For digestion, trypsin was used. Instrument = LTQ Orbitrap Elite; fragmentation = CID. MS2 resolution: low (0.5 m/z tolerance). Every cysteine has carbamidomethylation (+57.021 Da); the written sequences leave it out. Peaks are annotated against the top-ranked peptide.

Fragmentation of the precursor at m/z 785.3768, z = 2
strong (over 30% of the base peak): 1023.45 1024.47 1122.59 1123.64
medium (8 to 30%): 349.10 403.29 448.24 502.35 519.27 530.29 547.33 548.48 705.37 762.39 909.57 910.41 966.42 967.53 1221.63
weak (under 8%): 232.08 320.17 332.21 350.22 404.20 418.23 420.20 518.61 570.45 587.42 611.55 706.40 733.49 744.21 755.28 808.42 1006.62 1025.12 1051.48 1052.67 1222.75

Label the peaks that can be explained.
y2 at 232.08; y4 at 418.23; y5 at 519.27; y6 at 705.37; y7 at 762.39; y8 at 909.57; y9 at 966.42; y10 at 1023.45; y11 at 1122.59; y12 at 1221.63; y12 2+ at 611.55; b3 at 349.10; b4 at 448.24; b5 at 547.33; b8 at 808.42; b10 at 1051.48; y5-NH3 at 502.35; b3-NH3 at 332.21; b5-NH3 at 530.29; b6-NH3 at 587.42; a4 at 420.20; b3 isotope at 350.22; b5 isotope at 548.48; y6 isotope at 706.40; y8 isotope at 910.41; y11 isotope at 1123.64; y12 isotope at 1222.75

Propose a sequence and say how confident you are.
YGQVVGGFGWTADGR
Match confidence: 99%

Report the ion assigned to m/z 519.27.
For m/z 519.27, the assignment is y5: the last 5 residues (TADGR), charge 1+.